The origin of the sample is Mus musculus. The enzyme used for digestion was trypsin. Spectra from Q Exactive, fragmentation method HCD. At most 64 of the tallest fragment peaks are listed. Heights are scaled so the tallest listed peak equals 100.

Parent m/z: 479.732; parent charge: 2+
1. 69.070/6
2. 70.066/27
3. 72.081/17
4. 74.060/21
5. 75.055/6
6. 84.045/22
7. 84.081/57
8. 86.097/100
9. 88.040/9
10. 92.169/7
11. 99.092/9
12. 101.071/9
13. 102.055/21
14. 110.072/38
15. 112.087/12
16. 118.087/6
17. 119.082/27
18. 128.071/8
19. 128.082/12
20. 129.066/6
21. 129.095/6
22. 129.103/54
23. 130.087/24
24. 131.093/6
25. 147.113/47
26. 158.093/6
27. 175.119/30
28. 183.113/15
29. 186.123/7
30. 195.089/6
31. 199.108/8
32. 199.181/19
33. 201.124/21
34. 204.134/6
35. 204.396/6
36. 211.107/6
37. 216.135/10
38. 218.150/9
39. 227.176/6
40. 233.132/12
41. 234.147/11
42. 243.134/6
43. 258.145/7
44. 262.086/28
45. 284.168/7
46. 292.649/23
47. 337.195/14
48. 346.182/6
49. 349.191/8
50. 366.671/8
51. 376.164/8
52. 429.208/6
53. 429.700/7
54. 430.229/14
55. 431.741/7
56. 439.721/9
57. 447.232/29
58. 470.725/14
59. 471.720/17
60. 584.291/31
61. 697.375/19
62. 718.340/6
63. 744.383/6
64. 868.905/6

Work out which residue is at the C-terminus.
R (arginine).

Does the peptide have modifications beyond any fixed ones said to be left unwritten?
Yes, it carries carbamidomethylation on C2.

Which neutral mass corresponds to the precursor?
Evaluating 2 × (m/z − 1.00728) gives 957.449 Da.

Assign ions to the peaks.
175.119 -> y1 +R, 346.182 -> y3 +NG, 447.232 -> y4 +T, 584.291 -> y5 +H, 292.649 -> y5++, 697.375 -> y6 +I, 349.191 -> y6++, 429.208 -> y7++ +C(+57.02), 262.086 -> b2 +TC(+57.02), 158.093 -> y1-NH3, 74.060 -> a1, 470.725 -> precursor-H2O++, 86.097 -> L/I immonium, 110.072 -> H immonium, 112.087 -> R-NH3 immonium

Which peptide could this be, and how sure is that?
1) TC(+57.02)IHTNGR (99%)

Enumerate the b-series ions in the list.
b2.

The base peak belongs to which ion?
At m/z 86.097 the ion is L/I immonium, which denotes the immonium ion of leucine or isoleucine.

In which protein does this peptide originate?
Cathepsin B (Ctsb, P10605), residues 121 to 128.